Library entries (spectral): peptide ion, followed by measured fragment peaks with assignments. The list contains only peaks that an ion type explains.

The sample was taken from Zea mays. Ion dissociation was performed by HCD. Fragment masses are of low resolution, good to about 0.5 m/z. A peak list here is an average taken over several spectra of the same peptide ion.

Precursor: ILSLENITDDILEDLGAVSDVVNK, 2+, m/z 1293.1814
129.26 30 y1-H2O+
147.18 21 y1+
199.23 28 a2+
227.25 29 b2+
243.26 25 y2-H2O+
244.17 35 y2-NH3+
261.13 52 y2+
296.21 31 b3-H2O+
314.24 31 b3+
342.29 19 y3-H2O+
360.33 47 y3+
409.28 18 b4-H2O+
459.40 36 y4+
556.36 19 b5+
574.34 33 y5+
642.50 25 a6+
652.48 32 b6-H2O+
661.44 100 y6+
662.48 35 y6+ iso1
670.41 44 b6+
760.48 43 y7+
761.55 22 y7+ iso1
766.56 20 b7-NH3+
783.54 52 b7+
831.53 30 y8+
832.63 21 y8+ iso1
867.58 22 b8-NH3+
888.49 71 y9+
889.56 22 y9+ iso1
984.64 19 y10-NH3+
1001.60 30 y10+
1116.68 40 y11+
1117.68 32 y11+ iso1
1209.60 21 b11-H2O+
1245.70 48 y12+
1246.71 31 y12+ iso1
1358.77 61 y13+
1359.82 56 y13+ iso1
1471.89 18 y14+
1587.03 18 y15+
1802.93 48 y17+
1804.02 50 y17+ iso1
Estimated confidence: secure, 99%

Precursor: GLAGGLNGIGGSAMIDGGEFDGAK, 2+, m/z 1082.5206
143.17 11 a2+
147.22 11 y1+
271.20 11 a4+
275.20 30 y3+
299.23 9 b4+
328.27 16 a5+
356.22 13 b5+
390.28 15 y4+
441.40 23 a6+
451.34 8 b6-H2O+
469.31 10 b6+
537.37 29 y5+
555.46 8 a7+
565.44 10 b7-H2O+
566.37 16 b7-NH3+
622.44 13 b8-H2O+
623.46 29 b8-NH3+
624.46 10 b8-NH3+ iso1
640.47 9 b8+
723.48 13 y7+
735.47 14 b9-H2O+
736.48 15 b9-NH3+
753.63 8 b9+
780.46 65 y8+
781.41 28 y8+ iso1
895.52 51 y9+
896.51 30 y9+ iso1
1008.51 32 y10+
1009.63 15 y10+ iso1
1073.82 10 precursor-H2O++
1138.51 7 b14-H2O+
1139.64 27 y11+
1140.58 14 y11+ iso1
1210.65 25 y12+
1211.61 12 y12+ iso1
1297.67 14 y13+
1298.65 10 y13+ iso1
1354.69 26 y14+
1355.71 17 y14+ iso1
1411.73 100 y15+
1412.74 72 y15+ iso1
1506.82 12 y16-H2O+
1524.85 11 y16+
1525.80 9 y16+ iso1
1581.78 19 y17+
1582.80 19 y17+ iso1
1695.92 12 y18+
1696.92 12 y18+ iso1
Estimated confidence: secure, 99%